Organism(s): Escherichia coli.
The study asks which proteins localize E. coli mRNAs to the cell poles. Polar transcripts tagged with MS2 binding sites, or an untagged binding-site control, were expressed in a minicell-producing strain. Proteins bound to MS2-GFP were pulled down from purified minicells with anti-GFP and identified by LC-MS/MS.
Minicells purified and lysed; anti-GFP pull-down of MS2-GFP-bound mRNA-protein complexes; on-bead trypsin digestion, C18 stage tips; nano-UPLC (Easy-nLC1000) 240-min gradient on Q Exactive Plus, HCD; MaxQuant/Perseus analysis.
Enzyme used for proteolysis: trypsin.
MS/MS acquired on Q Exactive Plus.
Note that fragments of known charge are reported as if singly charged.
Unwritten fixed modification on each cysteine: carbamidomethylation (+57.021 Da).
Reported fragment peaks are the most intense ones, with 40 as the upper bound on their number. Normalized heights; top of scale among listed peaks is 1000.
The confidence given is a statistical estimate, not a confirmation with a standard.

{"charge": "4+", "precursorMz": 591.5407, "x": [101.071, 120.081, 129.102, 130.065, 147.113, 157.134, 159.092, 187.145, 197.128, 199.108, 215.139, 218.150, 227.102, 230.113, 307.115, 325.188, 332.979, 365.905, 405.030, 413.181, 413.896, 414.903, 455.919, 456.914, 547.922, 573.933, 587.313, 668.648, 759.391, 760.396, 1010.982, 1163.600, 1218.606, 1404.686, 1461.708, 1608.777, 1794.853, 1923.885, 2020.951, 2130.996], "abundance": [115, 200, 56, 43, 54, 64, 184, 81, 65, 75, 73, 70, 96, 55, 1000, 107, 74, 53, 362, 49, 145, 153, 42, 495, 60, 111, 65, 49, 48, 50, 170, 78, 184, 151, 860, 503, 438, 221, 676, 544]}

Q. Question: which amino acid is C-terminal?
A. K (lysine).

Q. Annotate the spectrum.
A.
m/z 101.071: Q immonium
m/z 120.081: F immonium
m/z 129.102: y1-H2O
m/z 147.113: y1
m/z 159.092: W immonium
m/z 187.145: a2
m/z 197.128: b2-H2O
m/z 199.108: internal PE-CO
m/z 215.139: b2
m/z 218.150: y2
m/z 227.102: internal PE
m/z 230.113: internal TQ
m/z 325.188: b3-H2O
m/z 413.181: internal PEW
m/z 1010.982: y16^2
m/z 1218.606: y10
m/z 1404.686: y11
m/z 1461.708: y12
m/z 1608.777: y13
m/z 1794.853: y14
m/z 1923.885: y15
m/z 2020.951: y16
m/z 2130.996: y17-H2O

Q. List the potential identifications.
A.
- LTQPEWFGWSQEKRNEEAK - high, 99%

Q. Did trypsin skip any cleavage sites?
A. The missed-cleavage count is 2, with no cut after K13 and R14.

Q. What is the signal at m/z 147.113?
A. The annotation at m/z 147.113 is y1, which stands for the last residue (K), charge 1+.

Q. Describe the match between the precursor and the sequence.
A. m/z calculated: 591.5408. Resulting error: -0.2 ppm.